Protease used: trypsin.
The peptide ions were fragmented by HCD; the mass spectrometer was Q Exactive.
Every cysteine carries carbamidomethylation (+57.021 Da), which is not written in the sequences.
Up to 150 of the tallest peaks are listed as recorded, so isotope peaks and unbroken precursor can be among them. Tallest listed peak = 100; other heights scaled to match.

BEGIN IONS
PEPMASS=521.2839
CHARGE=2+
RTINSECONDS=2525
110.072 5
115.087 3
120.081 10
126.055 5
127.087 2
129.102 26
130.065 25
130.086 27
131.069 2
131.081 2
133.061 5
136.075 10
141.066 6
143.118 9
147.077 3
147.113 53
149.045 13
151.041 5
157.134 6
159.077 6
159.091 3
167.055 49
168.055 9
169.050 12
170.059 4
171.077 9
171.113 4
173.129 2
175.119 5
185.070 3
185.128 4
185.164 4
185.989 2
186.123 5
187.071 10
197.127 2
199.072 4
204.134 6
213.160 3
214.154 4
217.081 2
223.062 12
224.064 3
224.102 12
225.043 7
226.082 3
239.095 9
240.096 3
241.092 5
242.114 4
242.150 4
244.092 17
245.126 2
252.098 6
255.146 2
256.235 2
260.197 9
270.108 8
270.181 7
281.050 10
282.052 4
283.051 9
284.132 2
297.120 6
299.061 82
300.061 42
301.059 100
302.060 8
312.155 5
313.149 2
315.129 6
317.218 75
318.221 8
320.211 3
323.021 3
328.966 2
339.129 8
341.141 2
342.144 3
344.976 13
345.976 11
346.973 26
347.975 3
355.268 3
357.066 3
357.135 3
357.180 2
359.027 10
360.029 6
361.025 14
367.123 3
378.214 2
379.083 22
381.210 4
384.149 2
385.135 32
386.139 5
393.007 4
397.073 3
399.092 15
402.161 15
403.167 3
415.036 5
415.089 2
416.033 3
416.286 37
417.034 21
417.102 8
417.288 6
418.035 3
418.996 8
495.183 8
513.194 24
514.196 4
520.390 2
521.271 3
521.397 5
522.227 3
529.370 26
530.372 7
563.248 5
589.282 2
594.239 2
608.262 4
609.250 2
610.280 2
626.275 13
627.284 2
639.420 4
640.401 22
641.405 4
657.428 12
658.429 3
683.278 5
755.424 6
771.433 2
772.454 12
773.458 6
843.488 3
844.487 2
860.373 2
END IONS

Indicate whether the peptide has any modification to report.
Affirmative: cyclisation to pyroglutamate on the N-terminus.

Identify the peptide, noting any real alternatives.
(pyro)-QSADQLVGLK (firm)

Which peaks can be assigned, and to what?
m/z 129.102: y1-H2O
m/z 130.086: y1-NH3
m/z 147.113: y1
m/z 171.077: a2
m/z 199.072: b2
m/z 242.114: a3
m/z 252.098: b3-H2O
m/z 260.197: y2
m/z 270.108: b3
m/z 270.181: int(LVG)
m/z 315.129: int(ADQ)
m/z 317.218: y3
m/z 318.221: y3 iso1
m/z 367.123: b4-H2O
m/z 378.214: y7-NH3++
m/z 385.135: b4
m/z 386.139: b4 iso1
m/z 402.161: int(SADQ)
m/z 403.167: int(SADQ) iso1
m/z 416.286: y4
m/z 417.288: y4 iso1
m/z 495.183: b5-H2O
m/z 513.194: b5
m/z 514.196: b5 iso1
m/z 529.370: y5
m/z 530.372: y5 iso1
m/z 608.262: b6-H2O
m/z 609.250: b6-NH3
m/z 626.275: b6
m/z 627.284: b6 iso1
m/z 640.401: y6-NH3
m/z 641.405: y6-NH3 iso1
m/z 657.428: y6
m/z 658.429: y6 iso1
m/z 755.424: y7-NH3
m/z 772.454: y7
m/z 773.458: y7 iso1
m/z 843.488: y8
m/z 844.487: y8 iso1